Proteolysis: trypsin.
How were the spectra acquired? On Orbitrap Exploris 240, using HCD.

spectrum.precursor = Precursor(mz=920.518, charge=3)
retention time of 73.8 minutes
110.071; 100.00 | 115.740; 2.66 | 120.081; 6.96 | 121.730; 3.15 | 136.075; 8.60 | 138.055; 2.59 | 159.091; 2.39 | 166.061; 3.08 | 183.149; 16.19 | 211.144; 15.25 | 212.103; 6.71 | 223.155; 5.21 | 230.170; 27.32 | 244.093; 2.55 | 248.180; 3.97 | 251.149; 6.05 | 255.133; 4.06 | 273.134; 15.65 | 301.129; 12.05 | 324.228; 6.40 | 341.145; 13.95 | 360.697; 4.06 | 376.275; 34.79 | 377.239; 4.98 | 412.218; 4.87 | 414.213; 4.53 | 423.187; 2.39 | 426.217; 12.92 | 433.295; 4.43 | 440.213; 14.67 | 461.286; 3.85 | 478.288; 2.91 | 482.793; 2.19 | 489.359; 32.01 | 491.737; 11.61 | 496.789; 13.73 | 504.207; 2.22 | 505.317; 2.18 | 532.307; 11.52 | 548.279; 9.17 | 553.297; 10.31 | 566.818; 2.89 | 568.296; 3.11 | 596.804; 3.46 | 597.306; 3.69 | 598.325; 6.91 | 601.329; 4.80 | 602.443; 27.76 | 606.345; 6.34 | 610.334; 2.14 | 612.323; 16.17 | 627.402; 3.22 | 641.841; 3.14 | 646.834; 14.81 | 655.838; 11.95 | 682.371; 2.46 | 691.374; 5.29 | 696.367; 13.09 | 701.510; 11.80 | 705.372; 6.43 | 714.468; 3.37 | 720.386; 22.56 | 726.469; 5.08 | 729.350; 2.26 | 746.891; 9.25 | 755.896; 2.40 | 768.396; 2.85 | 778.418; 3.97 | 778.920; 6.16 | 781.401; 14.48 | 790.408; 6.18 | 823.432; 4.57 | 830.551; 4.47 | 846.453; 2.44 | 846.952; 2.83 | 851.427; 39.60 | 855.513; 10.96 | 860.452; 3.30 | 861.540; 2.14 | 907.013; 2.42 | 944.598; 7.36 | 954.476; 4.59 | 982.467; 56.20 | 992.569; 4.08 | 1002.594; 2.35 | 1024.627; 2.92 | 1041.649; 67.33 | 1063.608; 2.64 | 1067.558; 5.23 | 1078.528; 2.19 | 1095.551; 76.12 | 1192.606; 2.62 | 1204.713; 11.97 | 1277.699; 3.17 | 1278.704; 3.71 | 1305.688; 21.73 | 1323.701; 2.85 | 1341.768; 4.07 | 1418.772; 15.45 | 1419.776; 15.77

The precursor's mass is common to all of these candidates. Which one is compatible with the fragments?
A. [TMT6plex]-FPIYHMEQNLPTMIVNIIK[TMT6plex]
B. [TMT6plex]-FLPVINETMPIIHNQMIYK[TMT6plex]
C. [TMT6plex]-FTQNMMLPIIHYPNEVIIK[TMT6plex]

Option C. Compare the matched b and y ions: 4 for A, 2 for B and 20 for C.

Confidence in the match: 0.99
Fragment ions: y_1 376.275, y_2 489.359, y_3 602.443, y_4 701.510, y_5 830.551, y_6 944.598, y_7 1041.649, y_8 1204.713, y_9 1341.768, b_1 377.239, b_2 478.288, b_3 606.345, b_4 720.386, b_5 851.427, b_6 982.467, b_7 1095.551, b_8 1192.606, b_9 1305.688, b_10 1418.772, b_11 2+ 778.418, y_7-NH3 1024.627, b_7-NH3 1078.528, a_5 823.432, a_6 954.476, a_7 1067.558, a_9 1277.699, int LP-CO 183.149, int LP 211.144, int PN 212.103, int IH-CO 223.155, int NE 244.093, int IH 251.149, int HY-CO 273.134, int HY 301.129, int LPI 324.228, int PNE 341.145, int IHY 414.213, int PNEV 440.213, int PIIH 461.286, int YPNE 504.207, int PNEVI 553.297, immonium H 110.071, immonium F 120.081, immonium Y 136.075, intact tag 230.170, b_11 2+ iso1 778.920, a_9 iso1 1278.704, b_10 iso1 1419.776